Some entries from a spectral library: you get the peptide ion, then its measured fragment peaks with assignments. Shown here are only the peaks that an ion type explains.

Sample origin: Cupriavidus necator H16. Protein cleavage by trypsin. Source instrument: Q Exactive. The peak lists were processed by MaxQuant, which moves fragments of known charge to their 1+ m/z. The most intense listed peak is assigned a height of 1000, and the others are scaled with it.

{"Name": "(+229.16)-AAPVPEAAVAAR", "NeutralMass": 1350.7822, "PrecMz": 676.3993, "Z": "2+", "data": [[102.056,46,"immonium E"],[112.088,111,"immonium R-NH3"],[158.094,88,"y1-NH3+"],[175.120,303,"y1+"],[229.131,32,"y2-NH3+"],[230.172,1000,"intact tag"],[242.151,36,"internal AAV"],[246.157,33,"y2+"],[273.214,231,"a1+"],[298.142,129,"internal PEA"],[300.168,43,"y3-NH3+"],[301.210,468,"b1+"],[344.251,149,"a2+"],[369.179,90,"internal PEAA"],[372.247,336,"b2+"],[468.249,34,"internal PEAAV"],[469.301,37,"b3+"],[540.373,78,"a4+"],[558.338,130,"y6+"],[565.302,36,"internal PVPEAA"],[568.368,258,"b4+"],[784.433,188,"y8+"],[794.465,119,"b6+"],[865.503,151,"b7+"],[936.535,81,"b8+"],[980.556,450,"y10+"],[1051.592,165,"y11+"]]}
Reliability: 0.99

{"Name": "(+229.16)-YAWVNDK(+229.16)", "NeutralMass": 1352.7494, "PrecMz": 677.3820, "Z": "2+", "data": [[136.076,29,"immonium Y"],[159.092,35,"immonium W"],[230.172,878,"intact tag"],[258.125,31,"internal AW"],[359.250,13,"y1-NH3+"],[365.240,147,"a1+"],[376.278,455,"y1+"],[393.235,282,"b1+"],[436.278,75,"a2+"],[464.273,283,"b2+"],[491.305,65,"y2+"],[588.321,16,"y3-NH3+"],[605.348,183,"y3+"],[622.357,84,"a3+"],[650.352,220,"b3+"],[668.377,16,"parent-H2O++"],[704.416,140,"y4+"],[721.425,28,"a4+"],[749.420,116,"b4+"],[863.462,48,"b5+"],[890.496,124,"y5+"],[961.533,132,"y6+"],[978.489,133,"b6+"],[1353.758,1000,"parent+"]]}
Reliability: 0.99

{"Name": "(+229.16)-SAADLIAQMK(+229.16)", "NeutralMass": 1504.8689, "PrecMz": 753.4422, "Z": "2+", "data": [[101.072,68,"immonium Q"],[230.171,495,"intact tag"],[376.277,210,"y1+"],[507.319,76,"y2+"],[586.341,78,"y9-H2O++"],[635.378,37,"y3+"],[669.379,25,"b5-H2O+"],[687.388,133,"b5+"],[706.414,133,"y4+"],[782.463,27,"b6-H2O+"],[800.475,88,"b6+"],[819.497,66,"y5+"],[871.512,71,"b7+"],[999.570,65,"b8+"],[1130.615,31,"b9+"],[1505.878,1000,"parent+"]]}
Reliability: 0.99

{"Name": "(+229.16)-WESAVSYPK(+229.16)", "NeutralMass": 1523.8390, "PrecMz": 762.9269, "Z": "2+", "data": [[102.056,27,"immonium E"],[136.077,110,"immonium Y"],[159.093,34,"immonium W"],[230.172,1000,"intact tag"],[240.136,56,"internal SAV-H2O"],[258.146,49,"internal SAV"],[376.278,219,"y1+"],[388.257,75,"a1+"],[416.252,142,"b1+"],[473.331,761,"y2+"],[517.301,68,"a2+"],[545.295,200,"b2+"],[604.333,28,"a3+"],[632.327,168,"b3+"],[636.395,109,"y3+"],[675.373,52,"a4+"],[685.352,36,"b4-H2O+"],[703.364,244,"b4+"],[723.427,208,"y4+"],[774.436,45,"a5+"],[802.433,253,"b5+"],[822.495,89,"y5+"],[871.451,109,"b6-H2O+"],[889.466,214,"b6+"],[893.530,40,"y6+"],[980.564,94,"y7+"],[1024.532,68,"a7+"],[1034.519,122,"b7-H2O+"],[1052.528,81,"b7+"],[1109.603,70,"y8+"]]}
Reliability: 0.99

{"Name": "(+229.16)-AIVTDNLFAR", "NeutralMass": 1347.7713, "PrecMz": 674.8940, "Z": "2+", "data": [[112.088,141,"immonium R-NH3"],[120.082,569,"immonium F"],[158.094,231,"y1-NH3+"],[175.120,763,"y1+"],[219.114,54,"internal FA"],[228.136,51,"internal NL"],[229.131,107,"y2-NH3+"],[230.079,48,"internal DN"],[230.172,1000,"intact tag"],[246.158,75,"y2+"],[273.214,288,"a1+"],[301.209,529,"b1+"],[331.127,65,"internal TDN"],[376.200,123,"y3-NH3+"],[386.299,116,"a2+"],[393.227,52,"y3+"],[414.294,370,"b2+"],[506.312,53,"y4+"],[513.363,269,"b3+"],[603.327,60,"y5-NH3+"],[614.410,107,"b4+"],[620.354,700,"y5+"],[729.438,444,"b5+"],[735.381,60,"y6+"],[836.428,128,"y7+"],[843.480,485,"b6+"],[928.569,65,"a7+"],[935.497,209,"y8+"],[956.565,213,"b7+"],[1048.583,230,"y9+"],[1103.635,50,"b8+"]]}
Reliability: 0.99